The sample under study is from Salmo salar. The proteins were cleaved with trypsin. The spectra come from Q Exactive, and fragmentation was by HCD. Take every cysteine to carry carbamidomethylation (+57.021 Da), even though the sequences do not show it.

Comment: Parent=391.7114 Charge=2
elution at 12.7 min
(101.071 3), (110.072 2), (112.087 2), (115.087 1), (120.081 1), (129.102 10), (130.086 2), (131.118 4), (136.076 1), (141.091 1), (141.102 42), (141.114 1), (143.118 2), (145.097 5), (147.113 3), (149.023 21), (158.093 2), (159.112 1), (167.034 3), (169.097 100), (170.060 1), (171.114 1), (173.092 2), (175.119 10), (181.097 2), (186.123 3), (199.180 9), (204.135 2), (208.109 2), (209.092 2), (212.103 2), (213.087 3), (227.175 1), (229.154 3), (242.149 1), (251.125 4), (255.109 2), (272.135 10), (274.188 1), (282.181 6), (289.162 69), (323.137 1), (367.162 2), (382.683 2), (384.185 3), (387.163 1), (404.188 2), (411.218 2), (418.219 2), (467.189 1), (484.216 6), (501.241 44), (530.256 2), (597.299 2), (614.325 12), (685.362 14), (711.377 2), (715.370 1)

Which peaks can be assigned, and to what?
y1 +R: 175.119
y2 +N: 289.162
y3 +D: 404.188
y4 +P: 501.241
y4^2: 251.125
y5 +I: 614.325
y6 +A: 685.362
b2 +PA: 169.097
b3 +I: 282.181
y1-17: 158.093
y2-17: 272.135
y3-17: 387.163
y4-17: 484.216
y5-17: 597.299
a2: 141.102
internal-PD: 213.087
R-17 immonium: 112.087

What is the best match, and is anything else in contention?
PAIPDNR
Chance of being right: 0.99
Not ruled out: -

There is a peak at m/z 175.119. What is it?
The signal at m/z 175.119 is annotated y1: the last residue (R), charge 1+.